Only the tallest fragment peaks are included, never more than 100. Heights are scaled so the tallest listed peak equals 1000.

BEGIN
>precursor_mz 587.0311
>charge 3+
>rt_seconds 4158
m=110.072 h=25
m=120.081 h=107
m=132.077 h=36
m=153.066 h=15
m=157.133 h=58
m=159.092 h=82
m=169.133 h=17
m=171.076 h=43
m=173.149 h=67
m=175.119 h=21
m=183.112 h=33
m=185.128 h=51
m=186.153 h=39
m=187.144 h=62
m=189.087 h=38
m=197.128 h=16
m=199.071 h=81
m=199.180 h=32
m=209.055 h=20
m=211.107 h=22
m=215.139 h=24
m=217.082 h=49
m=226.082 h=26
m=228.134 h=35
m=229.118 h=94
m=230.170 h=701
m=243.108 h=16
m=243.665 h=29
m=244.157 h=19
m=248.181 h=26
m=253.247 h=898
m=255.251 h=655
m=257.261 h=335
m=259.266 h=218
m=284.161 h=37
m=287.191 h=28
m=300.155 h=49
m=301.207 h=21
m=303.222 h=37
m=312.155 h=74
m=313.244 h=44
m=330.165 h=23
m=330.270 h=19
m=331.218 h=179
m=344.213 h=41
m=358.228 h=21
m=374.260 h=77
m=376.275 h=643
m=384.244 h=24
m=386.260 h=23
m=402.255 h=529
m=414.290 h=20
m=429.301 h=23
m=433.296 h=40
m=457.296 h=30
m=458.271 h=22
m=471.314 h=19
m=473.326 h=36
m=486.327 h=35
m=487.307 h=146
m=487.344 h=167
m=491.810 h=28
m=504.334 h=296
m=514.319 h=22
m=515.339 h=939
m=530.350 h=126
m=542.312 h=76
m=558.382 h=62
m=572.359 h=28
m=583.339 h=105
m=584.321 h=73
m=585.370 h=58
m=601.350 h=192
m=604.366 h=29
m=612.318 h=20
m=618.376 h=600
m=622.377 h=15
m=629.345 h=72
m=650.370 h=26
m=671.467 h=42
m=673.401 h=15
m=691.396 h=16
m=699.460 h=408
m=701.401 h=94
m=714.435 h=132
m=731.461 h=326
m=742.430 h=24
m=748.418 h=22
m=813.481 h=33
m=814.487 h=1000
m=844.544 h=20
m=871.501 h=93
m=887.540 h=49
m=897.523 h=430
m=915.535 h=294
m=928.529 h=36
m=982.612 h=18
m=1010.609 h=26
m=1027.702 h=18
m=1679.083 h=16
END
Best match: (tmt)-TAIAIDTILNQK(tmt)
Estimated probability: 0.99
Modifications: a TMT 6/10/11-plex tag on the N-terminus and a TMT 6/10/11-plex tag on K12
Theoretical neutral mass: 1758.0657 Da
Error: +3.3 ppm
Peak assignments: 157.133 internal AI-CO | 185.128 internal AI | 187.144 internal TI-CO | 189.087 internal DT-CO | 197.128 internal TI-H2O | 199.071 internal DT-H2O | 215.139 internal TI | 217.082 internal DT | 228.134 internal LN | 229.118 internal ID | 230.170 whole tag | 243.108 internal NQ | 244.157 y2-NH3++ | 300.155 internal AID | 303.222 a1+ | 312.155 internal IDT-H2O | 330.165 internal IDT | 331.218 b1+ | 374.260 a2+ | 376.275 y1+ | 384.244 b2-H2O+ | 402.255 b2+ | 486.327 y2-H2O+ | 487.307 y2-NH3+ | 487.344 a3+ | 504.334 y2+ | 515.339 b3+ | 601.350 y3-NH3+ | 618.376 y3+ | 671.467 a5+ | 699.460 b5+ | 714.435 y4-NH3+ | 731.461 y4+ | 814.487 b6+ | 844.544 y5+ | 887.540 a7+ | 897.523 b7-H2O+ | 915.535 b7+ | 1010.609 b8-H2O+

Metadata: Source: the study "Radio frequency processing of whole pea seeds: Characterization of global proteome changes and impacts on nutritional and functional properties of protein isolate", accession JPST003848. The analysed material came from Lathyrus oleraceus subsp. oleraceus. Sample details: material: seed protein isolate. Digestion: trypsin. Measurements were performed with Q Exactive as the instrument.